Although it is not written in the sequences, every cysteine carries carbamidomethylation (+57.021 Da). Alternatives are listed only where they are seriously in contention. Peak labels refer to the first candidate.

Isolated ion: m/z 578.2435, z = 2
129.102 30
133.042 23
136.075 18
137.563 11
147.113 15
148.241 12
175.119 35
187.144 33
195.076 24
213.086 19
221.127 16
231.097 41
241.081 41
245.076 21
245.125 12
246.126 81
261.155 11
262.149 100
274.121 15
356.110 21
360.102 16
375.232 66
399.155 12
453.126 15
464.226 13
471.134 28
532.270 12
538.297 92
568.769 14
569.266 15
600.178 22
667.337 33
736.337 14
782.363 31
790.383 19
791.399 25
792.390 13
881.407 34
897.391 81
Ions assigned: 175.119 is y1+ +R, 262.149 is y2+ +S, 375.232 is y3+ +I, 538.297 is y4+ +Y, 667.337 is y5+ +E, 782.363 is y6+ +D, 897.391 is y7+ +D, 245.125 is y2-NH3+, 241.081 is b2-H2O+, 356.110 is b3-H2O+, 471.134 is b4-H2O+, 600.178 is b5-H2O+, 231.097 is a2+, 245.076 is internal ED, 360.102 is internal EDD, 136.075 is immonium Y
Candidate: EEDDEYISR, probability 99%
PTMs: none
Monoisotopic mass: 1154.4728 Da
Mass error: -0.3 ppm
Bonds covered: 7 of 8
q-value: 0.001
Protein match: RING-type E3 ubiquitin transferase (znf-598, A0A5K1ICF1)
Residues the ladder does not order: none

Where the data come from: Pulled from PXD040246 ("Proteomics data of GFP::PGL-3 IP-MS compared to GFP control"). Taxonomy: Caenorhabditis elegans. Experimental condition: material: embryos; treatment: heat stress (26 °C); extract: GFP-Trap immunoprecipitation. Enzyme used for proteolysis: trypsin. The instrument in this experiment was Orbitrap Exploris 480; ions were fragmented by HCD.